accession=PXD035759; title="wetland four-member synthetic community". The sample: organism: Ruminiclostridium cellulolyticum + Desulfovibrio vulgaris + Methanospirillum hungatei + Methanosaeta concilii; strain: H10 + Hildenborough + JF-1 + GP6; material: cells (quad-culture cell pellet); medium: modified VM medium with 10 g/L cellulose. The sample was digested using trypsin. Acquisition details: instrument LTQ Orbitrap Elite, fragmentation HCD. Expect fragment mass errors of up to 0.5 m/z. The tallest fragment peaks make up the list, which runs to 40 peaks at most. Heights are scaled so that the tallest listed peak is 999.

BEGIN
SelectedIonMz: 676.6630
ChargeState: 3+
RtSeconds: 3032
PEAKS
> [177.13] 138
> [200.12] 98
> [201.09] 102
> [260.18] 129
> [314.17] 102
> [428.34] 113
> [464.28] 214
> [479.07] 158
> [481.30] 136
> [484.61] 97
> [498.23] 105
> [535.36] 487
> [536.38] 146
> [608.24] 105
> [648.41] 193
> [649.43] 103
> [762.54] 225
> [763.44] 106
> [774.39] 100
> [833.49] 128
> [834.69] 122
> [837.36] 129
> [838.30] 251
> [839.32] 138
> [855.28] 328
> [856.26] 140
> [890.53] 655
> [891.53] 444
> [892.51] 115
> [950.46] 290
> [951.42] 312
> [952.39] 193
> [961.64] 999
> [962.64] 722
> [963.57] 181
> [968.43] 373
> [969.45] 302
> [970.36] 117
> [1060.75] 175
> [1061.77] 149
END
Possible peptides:
1. EYGM(+15.99)EDNLVAGANIAGFLK: 99%
Share of listed intensity explained: 81% | Backbone bonds with an ion: 10 of 18 | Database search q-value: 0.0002 | Source protein: Glutamate dehydrogenase (Ccel_2430, B8I5M4) | Protein positions: 415-433 | Neutral mass: 2026.967 Da
What each peak is:
y10: 961.64
y10+i: 962.64
y9: 890.53
y5: 535.36
y9+i: 891.53
b8: 968.43
b7: 855.28
b8-17: 951.42
y18^2 or b8-18: 950.46
b7-17: 838.30
y7: 762.54
y4: 464.28
y6: 648.41
b8-17+i: 952.39
y11: 1060.75
y11+i: 1061.77
y5+i: 536.38
b7+i: 856.26
b7-17+i: 839.32
y10^2: 481.30
b7-18: 837.36
y2: 260.18
y8: 833.49
b7^2: 428.34
y7+i: 763.44
b5-18: 608.24
y6+i: 649.43